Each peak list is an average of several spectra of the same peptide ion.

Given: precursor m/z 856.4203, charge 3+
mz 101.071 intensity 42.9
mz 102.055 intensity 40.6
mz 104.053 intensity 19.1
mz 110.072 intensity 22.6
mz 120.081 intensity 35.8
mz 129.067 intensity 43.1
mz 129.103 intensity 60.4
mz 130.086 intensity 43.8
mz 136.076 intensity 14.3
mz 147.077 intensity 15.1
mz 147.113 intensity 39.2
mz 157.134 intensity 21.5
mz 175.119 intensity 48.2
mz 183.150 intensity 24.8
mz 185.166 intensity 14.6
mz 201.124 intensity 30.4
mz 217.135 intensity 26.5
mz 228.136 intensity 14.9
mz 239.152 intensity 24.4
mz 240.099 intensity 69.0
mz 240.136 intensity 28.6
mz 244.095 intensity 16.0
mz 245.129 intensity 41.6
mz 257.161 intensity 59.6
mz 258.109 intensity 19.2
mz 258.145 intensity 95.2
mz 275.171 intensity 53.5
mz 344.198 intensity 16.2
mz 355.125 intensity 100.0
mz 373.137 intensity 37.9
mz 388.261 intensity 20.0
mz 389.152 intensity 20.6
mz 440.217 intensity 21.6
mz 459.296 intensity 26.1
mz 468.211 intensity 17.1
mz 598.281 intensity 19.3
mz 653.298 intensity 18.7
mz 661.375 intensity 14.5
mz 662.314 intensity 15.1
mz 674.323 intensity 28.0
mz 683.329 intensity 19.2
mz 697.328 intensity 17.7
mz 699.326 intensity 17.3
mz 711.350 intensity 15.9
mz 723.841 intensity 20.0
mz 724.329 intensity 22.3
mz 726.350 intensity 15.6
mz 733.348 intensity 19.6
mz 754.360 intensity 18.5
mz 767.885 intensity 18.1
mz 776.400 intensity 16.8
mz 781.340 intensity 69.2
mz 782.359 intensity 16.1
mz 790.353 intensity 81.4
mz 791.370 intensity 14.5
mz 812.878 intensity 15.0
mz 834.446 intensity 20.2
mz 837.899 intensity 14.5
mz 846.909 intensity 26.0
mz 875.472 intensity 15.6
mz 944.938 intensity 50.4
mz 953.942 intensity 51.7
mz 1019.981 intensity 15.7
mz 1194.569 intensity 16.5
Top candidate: EQDLVQPFVEGLADIVDMAAIQK + a potassium ion in place of a proton (+37.956 Da) (site open), probability 90%
Taxon: Escherichia coli
Labelled peaks: b3-H2O (355.125), y2-NH3 (258.145), b2-H2O (240.099), y1-H2O (129.103), y5-NH3++ (257.161), y2 (275.171), y1-NH3 (130.086), Q immonium (101.071), a1 (102.055), y1 (147.113), b3 (373.137), F immonium (120.081), y4 (459.296), int. DMAA (389.152), y3 (388.261), b2 (258.109), M immonium (104.053), b4-H2O (468.211), y7 (776.400), int. PFV (344.198), y8 (875.472), y6 (661.375)

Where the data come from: Sampled organism(s): Escherichia coli. The technique used to fragment the peptides was HCD.